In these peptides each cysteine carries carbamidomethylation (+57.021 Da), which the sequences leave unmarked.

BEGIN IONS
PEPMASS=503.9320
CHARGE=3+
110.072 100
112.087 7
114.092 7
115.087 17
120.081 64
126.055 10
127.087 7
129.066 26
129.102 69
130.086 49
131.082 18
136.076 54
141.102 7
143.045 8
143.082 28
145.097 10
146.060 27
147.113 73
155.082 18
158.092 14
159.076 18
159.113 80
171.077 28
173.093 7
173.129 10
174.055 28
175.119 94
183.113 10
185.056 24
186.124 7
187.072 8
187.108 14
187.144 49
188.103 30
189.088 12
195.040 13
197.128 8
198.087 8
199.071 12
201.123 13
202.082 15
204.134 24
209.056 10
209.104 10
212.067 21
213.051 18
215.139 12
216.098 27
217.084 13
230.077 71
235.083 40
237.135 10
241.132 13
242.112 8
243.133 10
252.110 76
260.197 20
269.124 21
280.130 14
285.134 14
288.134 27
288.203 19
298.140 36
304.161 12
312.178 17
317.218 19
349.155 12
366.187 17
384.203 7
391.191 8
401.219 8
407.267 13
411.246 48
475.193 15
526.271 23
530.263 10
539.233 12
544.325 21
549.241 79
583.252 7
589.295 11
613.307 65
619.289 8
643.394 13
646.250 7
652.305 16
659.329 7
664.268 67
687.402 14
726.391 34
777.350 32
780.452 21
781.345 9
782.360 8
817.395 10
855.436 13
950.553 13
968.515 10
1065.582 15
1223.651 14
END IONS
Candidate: NTASADGLHVHFLK (99%)
Modifications: none
Theoretical neutral mass: 1508.7736 Da
Share of listed intensity explained: 26%
Cleavages seen: 10 of 13
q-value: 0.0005
Protein match: Conserved oligomeric Golgi complex subunit 8 (LOC118268922, A0A2H1X0R0)
Protein positions: 237-250
Taxon: Spodoptera frugiperda
Observed mass: 1508.774 Da
Stretches of unproven order: N1-T2, S4-A5, G7-L8
Explained peaks:
y1	147.113
y2	260.197
y3	407.267
y3++	204.134
y4	544.325
y5	643.394
y6	780.452
y8	950.553
y9	1065.582
y11	1223.651
b2	216.098
y1-H2O	129.102
y1-NH3	130.086
b2-H2O	198.087
b2-NH3	199.071
b3-H2O	269.124
a2	188.103
internal VHF	384.203
immonium H	110.072
immonium F	120.081

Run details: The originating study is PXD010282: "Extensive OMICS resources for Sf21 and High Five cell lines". The study's record names Spodoptera frugiperda and Trichoplusia ni. Conditions of this sample: strain: Sf21; material: cells; extract: tryptic peptides, high pH reversed-phase prefractionated; method: MaxQuant Andromeda peak list, HCD FTMS. The protease here was trypsin. Fragment m/z values are singly charged equivalents where a charge could be assigned, and as recorded otherwise.